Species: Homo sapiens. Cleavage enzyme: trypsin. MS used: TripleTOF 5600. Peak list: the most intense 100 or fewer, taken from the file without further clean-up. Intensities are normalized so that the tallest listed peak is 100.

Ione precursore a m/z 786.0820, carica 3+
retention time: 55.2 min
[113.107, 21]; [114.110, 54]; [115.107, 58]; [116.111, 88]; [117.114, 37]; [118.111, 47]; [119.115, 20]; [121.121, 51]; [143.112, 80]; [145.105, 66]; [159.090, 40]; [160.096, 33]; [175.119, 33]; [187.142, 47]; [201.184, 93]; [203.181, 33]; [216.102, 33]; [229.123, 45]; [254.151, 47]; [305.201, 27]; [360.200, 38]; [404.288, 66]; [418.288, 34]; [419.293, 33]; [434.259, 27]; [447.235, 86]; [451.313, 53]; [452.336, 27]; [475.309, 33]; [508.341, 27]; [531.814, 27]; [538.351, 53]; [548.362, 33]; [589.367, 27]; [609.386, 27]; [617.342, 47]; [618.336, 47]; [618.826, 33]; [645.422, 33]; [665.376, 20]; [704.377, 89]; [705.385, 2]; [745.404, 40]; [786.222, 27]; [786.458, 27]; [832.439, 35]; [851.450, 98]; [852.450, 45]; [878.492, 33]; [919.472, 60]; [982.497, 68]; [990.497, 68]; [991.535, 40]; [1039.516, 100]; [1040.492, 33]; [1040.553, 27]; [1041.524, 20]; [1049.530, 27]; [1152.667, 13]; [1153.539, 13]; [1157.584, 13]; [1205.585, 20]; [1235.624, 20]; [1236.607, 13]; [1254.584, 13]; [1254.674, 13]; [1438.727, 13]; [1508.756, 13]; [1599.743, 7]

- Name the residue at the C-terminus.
  Arginine (R)

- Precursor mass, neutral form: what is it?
  2355.224 Da, the result of (m/z minus 1.00728) times 3.

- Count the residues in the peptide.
  It contains 20 residues.

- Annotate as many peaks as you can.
  b7	1039.516
b5	851.450
b4	704.377
reporter ion	116.111
y4	447.235
y10	990.497
b6	982.497
y9	919.472
reporter ion	115.107
reporter ion	114.110
reporter ion	121.121
reporter ion	118.111
y6	617.342
b5 M+1	852.450
y7	745.404
y3	360.200
reporter ion	117.114
y8	832.439
y1	175.119
b2	475.309
b3	589.367
reporter ion	113.107
reporter ion	119.115
b9-H2O	1235.624
b9-NH3	1236.607
b4 M+1	705.385

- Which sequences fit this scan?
  (itraq8)-LGNDFMGITLASSQAVSNAR [very high]

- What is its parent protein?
  Glyoxalase domain-containing protein 4 (GLOD4, Q9HC38), residues 97 to 116.

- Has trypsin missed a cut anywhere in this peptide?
  No, none.

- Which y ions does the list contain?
  y1, y3, y4, y6, y7, y8, y9 and y10.